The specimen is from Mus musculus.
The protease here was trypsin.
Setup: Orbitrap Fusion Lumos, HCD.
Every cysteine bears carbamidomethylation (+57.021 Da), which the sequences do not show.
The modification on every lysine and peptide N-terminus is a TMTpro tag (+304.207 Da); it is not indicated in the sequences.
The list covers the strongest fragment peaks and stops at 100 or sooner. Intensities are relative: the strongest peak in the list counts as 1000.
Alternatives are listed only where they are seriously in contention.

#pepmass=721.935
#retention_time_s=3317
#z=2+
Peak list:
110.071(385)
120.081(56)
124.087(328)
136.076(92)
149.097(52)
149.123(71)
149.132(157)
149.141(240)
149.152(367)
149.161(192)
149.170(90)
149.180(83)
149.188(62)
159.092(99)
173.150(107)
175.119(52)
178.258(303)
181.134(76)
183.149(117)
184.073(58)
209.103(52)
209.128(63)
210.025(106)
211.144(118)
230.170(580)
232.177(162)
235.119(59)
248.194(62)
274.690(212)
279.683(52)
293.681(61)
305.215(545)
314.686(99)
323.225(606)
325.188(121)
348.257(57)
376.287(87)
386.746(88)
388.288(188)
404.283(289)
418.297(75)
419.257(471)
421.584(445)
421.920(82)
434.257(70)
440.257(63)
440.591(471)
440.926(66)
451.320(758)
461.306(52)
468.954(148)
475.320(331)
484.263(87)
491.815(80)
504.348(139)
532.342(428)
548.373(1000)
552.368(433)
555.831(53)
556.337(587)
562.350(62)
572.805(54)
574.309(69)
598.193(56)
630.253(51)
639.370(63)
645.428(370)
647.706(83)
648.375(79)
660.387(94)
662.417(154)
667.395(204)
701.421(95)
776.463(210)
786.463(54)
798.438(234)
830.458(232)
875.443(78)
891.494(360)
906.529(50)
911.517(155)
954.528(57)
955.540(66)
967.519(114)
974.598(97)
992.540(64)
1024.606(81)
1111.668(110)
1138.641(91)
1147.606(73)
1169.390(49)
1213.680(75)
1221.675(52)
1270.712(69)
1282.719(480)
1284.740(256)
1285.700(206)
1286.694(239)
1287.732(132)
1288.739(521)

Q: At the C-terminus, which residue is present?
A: Lysine [K].

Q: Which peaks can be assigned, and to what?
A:
cleaved tag: 305.215
b1: 419.257
y1: 451.320
a2: 504.348
b2: 532.342
y2: 552.368
b3: 645.428
y3: 667.395
b4: 776.463
y4: 798.438
b5: 891.494
y5: 911.517
b6: 992.540
y6: 1024.606

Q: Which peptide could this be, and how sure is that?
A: NILMDTK
Estimated confidence: secure
Close rivals: n/a